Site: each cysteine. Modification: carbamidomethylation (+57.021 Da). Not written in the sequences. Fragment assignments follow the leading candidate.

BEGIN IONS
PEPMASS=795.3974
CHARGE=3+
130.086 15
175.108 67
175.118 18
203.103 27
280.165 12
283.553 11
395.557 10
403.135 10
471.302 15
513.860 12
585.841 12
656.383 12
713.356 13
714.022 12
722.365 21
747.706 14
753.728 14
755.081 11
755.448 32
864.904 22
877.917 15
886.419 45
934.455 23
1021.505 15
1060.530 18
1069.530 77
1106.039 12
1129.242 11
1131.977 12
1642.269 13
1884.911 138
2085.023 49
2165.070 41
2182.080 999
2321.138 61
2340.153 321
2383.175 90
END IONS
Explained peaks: a2 at 175.108, y1 at 175.118, b2 at 203.103, y4 at 471.302, y6 at 656.383, y7 at 755.448, y16²⁺ at 886.419, y17-NH3²⁺ at 934.455, y17 at 1884.911, y19 at 2085.023, y20-NH3 at 2165.070, y20 at 2182.080
Assignment: TTPSIIAYTQDGETLVGQPAKR and a calcium ion in place of two protons (+37.947 Da), position not fixed by the fragments
Confidence in the match: uncertain, 40%
Alternative assignments: something unlisted - uncertain, 60%

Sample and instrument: The digesting enzyme was trypsin. Source instrument: Orbitrap Fusion Lumos. Fragments with a clear isotope pattern were recalculated as singly charged ions.